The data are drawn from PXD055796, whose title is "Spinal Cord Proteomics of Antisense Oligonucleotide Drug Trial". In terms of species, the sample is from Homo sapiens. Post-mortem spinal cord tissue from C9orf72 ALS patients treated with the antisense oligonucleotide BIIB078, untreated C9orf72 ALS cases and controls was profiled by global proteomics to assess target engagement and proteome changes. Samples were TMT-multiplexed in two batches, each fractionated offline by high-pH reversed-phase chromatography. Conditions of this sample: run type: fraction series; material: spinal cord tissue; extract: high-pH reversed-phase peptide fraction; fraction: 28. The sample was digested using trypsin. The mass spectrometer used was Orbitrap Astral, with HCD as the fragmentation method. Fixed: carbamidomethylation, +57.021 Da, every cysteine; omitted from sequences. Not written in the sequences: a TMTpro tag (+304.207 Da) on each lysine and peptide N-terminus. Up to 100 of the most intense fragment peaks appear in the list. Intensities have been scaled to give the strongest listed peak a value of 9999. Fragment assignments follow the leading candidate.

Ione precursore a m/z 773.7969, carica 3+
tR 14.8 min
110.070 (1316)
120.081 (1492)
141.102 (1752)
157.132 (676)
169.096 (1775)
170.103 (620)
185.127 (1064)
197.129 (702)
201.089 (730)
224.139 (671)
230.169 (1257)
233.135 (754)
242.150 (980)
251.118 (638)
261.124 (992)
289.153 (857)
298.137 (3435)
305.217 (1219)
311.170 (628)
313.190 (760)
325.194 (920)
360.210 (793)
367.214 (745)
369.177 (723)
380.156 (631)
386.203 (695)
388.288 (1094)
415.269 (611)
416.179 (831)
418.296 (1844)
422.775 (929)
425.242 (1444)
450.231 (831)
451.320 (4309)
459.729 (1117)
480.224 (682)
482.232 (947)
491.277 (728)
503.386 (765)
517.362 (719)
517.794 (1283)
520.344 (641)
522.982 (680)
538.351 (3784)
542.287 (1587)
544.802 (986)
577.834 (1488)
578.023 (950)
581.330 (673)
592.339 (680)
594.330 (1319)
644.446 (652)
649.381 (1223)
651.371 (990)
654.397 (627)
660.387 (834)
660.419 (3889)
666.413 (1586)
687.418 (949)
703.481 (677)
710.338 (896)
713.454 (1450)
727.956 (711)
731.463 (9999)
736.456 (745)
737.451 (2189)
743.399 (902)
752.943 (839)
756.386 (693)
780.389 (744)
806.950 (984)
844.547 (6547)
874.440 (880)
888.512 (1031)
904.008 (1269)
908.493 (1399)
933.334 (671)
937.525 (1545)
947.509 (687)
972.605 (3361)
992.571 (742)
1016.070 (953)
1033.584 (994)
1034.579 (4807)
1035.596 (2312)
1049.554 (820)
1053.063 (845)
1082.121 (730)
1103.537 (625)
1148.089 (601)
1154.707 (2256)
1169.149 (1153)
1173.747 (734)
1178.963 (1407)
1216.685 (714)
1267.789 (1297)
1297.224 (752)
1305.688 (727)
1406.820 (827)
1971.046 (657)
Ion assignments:
m/z 731.463: b4
m/z 844.547: b5
m/z 1034.579: y7
m/z 451.320: y1
m/z 660.419: b3
m/z 538.351: y2
m/z 298.137: int PAE
m/z 972.605: b6
m/z 1154.707: b8-H2O
m/z 737.451: y4
m/z 418.296: b1
m/z 169.096: int PA
m/z 141.102: int PA-CO
m/z 666.413: y3
m/z 937.525: y6
m/z 713.454: b4-H2O
m/z 1267.789: b9-H2O
m/z 517.794: y7^2
m/z 649.381: y3-NH3
m/z 305.217: cleaved tag
m/z 185.127: int AL
m/z 242.150: int LQ
m/z 325.194: y3-NH3^2
m/z 416.179: int EAQS
m/z 503.386: a2
m/z 369.177: int PAEA
m/z 1216.685: y9-H2O
m/z 157.132: int AL-CO
m/z 520.344: y2-H2O
Candidates, best first: {"LLEALQLSLPAEAQSK": "firm, 99%"}
Elemental formula: C92[13C]14H181N21[15N]4O31 | Calculated mass: 2318.3706 Da | Precursor error: -0.8 ppm | Intensity explained: 51% | Backbone bonds with an ion: 11 of 15 | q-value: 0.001 | Organism: Homo sapiens | Neutral mass: 2318.369 Da